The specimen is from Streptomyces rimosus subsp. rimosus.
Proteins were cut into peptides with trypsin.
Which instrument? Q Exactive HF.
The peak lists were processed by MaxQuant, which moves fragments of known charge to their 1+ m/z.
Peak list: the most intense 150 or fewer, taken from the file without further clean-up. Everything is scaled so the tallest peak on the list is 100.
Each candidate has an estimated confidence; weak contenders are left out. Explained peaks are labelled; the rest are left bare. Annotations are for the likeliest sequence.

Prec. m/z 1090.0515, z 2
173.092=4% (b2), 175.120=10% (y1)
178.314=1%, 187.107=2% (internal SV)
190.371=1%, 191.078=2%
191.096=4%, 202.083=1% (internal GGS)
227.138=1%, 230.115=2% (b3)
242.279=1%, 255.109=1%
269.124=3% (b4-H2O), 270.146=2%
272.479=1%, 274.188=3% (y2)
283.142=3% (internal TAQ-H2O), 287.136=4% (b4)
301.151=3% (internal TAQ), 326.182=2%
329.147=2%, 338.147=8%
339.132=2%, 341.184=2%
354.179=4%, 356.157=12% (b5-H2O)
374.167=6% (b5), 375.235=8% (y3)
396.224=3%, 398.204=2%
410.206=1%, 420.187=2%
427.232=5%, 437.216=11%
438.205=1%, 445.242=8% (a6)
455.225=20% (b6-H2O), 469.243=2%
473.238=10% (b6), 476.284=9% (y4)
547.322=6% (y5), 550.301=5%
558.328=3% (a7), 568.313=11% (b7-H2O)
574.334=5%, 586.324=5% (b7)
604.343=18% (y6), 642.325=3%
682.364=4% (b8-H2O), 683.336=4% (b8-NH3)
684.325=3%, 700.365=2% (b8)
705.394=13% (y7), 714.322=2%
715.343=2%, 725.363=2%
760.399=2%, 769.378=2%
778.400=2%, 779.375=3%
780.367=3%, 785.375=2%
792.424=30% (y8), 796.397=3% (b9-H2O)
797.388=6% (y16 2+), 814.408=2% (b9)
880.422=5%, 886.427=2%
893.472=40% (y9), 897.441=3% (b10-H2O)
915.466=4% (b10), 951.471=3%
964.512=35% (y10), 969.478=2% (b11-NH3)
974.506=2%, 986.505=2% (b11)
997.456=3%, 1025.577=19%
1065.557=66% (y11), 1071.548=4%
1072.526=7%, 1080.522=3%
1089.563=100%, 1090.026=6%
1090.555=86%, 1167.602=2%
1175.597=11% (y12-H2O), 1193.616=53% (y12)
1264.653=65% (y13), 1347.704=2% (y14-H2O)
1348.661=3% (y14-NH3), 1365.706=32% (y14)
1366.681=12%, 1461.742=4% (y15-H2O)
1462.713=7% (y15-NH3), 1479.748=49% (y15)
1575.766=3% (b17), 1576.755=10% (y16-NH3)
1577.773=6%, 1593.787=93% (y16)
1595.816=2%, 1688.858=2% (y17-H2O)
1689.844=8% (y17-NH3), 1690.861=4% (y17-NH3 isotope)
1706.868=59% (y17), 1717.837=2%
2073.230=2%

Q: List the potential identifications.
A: TAGGSVLNNTAQTATSTGATTVR
Assignment confidence: near certain

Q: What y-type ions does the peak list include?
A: y1, y2, y3, y4, y5, y6, y7, y8, y9, y10, y11, y12, y13, y14, y15, y16 and y17.

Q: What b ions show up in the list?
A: b2, b3, b4, b5, b6, b7, b8, b9, b10, b11 and b17.